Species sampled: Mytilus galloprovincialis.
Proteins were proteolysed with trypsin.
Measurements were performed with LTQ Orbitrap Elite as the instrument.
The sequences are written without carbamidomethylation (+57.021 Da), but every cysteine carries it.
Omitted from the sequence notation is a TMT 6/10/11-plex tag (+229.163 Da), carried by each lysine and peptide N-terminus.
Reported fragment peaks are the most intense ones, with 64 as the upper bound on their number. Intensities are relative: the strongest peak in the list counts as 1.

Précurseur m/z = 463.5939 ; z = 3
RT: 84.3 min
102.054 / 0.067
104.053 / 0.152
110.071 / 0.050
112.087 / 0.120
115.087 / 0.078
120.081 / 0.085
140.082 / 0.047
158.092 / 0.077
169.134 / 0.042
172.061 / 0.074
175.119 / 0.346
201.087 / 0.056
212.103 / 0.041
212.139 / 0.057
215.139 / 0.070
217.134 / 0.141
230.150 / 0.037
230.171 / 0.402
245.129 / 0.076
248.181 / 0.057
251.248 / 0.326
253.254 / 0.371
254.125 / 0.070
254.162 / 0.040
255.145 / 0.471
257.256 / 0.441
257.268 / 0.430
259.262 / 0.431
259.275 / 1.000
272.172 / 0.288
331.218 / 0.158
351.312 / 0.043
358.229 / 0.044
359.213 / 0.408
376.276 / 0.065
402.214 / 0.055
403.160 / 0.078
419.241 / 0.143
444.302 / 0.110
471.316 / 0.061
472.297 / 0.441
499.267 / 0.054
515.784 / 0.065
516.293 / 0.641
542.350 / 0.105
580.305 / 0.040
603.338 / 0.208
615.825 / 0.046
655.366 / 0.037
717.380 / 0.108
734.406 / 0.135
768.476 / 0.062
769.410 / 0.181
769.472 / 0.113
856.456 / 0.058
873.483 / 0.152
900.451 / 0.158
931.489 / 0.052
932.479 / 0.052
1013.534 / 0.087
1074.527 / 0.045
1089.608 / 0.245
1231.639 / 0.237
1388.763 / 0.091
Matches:
- ELMNRPFPR (firm, 99%)
Chemical formula: C59[13C]4H102N17[15N]O15S | Calculated mass: 1387.7597 Da | Precursor error: +0.1 ppm | Intensity explained: 51% | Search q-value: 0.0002 | Protein: Carboxylic ester hydrolase (MGAL_10B030535, A0A8B6D2D7) | Position in protein: 315-323 | Neutral mass: 1387.760 Da
Interpreted peaks:
102.054 / 0.067 imm E
104.053 / 0.152 imm M
110.071 / 0.050 unassigned
112.087 / 0.120 imm R-NH3
115.087 / 0.078 unassigned
120.081 / 0.085 imm F
140.082 / 0.047 unassigned
158.092 / 0.077 y1-NH3+
169.134 / 0.042 unassigned
172.061 / 0.074 unassigned
175.119 / 0.346 y1+
201.087 / 0.056 unassigned
212.103 / 0.041 unassigned
212.139 / 0.057 unassigned
215.139 / 0.070 unassigned
217.134 / 0.141 int(PF-CO)
230.150 / 0.037 unassigned
230.171 / 0.402 whole tag
245.129 / 0.076 int(PF)
248.181 / 0.057 unassigned
251.248 / 0.326 unassigned
253.254 / 0.371 unassigned
254.125 / 0.070 unassigned
254.162 / 0.040 y2-H2O+
255.145 / 0.471 y2-NH3+
257.256 / 0.441 unassigned
257.268 / 0.430 unassigned
259.262 / 0.431 unassigned
259.275 / 1.000 unassigned
272.172 / 0.288 y2+
331.218 / 0.158 a1+
351.312 / 0.043 unassigned
358.229 / 0.044 unassigned
359.213 / 0.408 b1+
376.276 / 0.065 unassigned
402.214 / 0.055 y3-NH3+
403.160 / 0.078 unassigned
419.241 / 0.143 y3+
444.302 / 0.110 a2+
471.316 / 0.061 unassigned
472.297 / 0.441 b2+
499.267 / 0.054 y4-NH3+
515.784 / 0.065 y8++
516.293 / 0.641 y4+
542.350 / 0.105 unassigned
580.305 / 0.040 unassigned
603.338 / 0.208 b3+
615.825 / 0.046 unassigned
655.366 / 0.037 y5-NH3+
717.380 / 0.108 b4+
734.406 / 0.135 unassigned
768.476 / 0.062 unassigned
769.410 / 0.181 y6-NH3+
769.472 / 0.113 unassigned
856.456 / 0.058 b5-NH3+
873.483 / 0.152 b5+
900.451 / 0.158 y7-NH3+
931.489 / 0.052 unassigned
932.479 / 0.052 unassigned
1013.534 / 0.087 y8-NH3+
1074.527 / 0.045 unassigned
1089.608 / 0.245 unassigned
1231.639 / 0.237 unassigned
1388.763 / 0.091 p+